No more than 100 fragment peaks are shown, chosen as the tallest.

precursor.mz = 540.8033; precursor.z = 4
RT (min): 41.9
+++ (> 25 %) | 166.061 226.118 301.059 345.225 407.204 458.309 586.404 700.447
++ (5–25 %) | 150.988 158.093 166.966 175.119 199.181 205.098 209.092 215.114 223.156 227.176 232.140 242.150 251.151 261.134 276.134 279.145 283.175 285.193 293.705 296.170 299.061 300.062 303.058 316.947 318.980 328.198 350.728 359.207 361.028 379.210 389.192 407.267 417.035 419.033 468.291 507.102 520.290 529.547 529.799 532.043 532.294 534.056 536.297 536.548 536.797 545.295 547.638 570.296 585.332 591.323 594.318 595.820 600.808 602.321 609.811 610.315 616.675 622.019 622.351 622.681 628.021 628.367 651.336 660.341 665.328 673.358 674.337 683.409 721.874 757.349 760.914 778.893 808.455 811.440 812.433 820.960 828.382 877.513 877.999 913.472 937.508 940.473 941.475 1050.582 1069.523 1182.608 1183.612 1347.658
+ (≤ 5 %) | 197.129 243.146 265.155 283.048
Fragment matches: {"y1": 175.119, "y2": 232.140, "y3": 345.225, "y4": 458.309, "y5": 586.404, "y5^2+": 293.705, "y6": 700.447, "y6^2+": 350.728, "y7^2+": 407.267, "y14^2+": 820.960, "y14^3+": 547.638, "y15^3+": 585.332, "y16^3+": 628.021, "b1": 166.061, "b2": 279.145, "b3": 407.204, "b4": 520.290, "b5": 591.323, "b5^2+": 296.170, "b9^2+": 545.295, "b10^2+": 609.811, "b11": 1347.658, "b11^2+": 674.337, "y1-NH3": 158.093, "y2-NH3": 215.114, "y3-NH3": 328.198, "y5-NH3^2+": 285.193, "b2-H2O": 261.134, "b3-H2O": 389.192, "b10-H2O^2+": 600.808, "b11-H2O^2+": 665.328, "b12-H2O^2+": 721.874, "b13-H2O^2+": 778.893, "a2": 251.151, "a3": 379.210, "p-H2O^4+": 536.297, "p-NH3^4+": 536.548, "int. LL-CO": 199.181, "int. LL": 227.176, "int. LQ": 242.150, "int. NK": 243.146, "p-NH3^4+ 13C": 536.797, "b10^2+ 13C": 610.315}
ID: [+27.9949]-HLQLAIRNDEELNKLLGR, probability 90%
Molecular formula: C93H158N30O29
Precursor mass error: +1.4 ppm
Backbone bonds with an ion: 14 of 17
Observed mass: 2159.184 Da

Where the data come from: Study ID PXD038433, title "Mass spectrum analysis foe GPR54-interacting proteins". Species: Mus musculus. Conditions of this sample: strain: RAW264.7; material: macrophage cell line whole-cell lysate; time: 20 minutes; extract: anti-Gpr54 immunoprecipitation, on-bead tryptic digest. The protease here was trypsin. Recorded with HCD fragmentation (instrument: Q Exactive).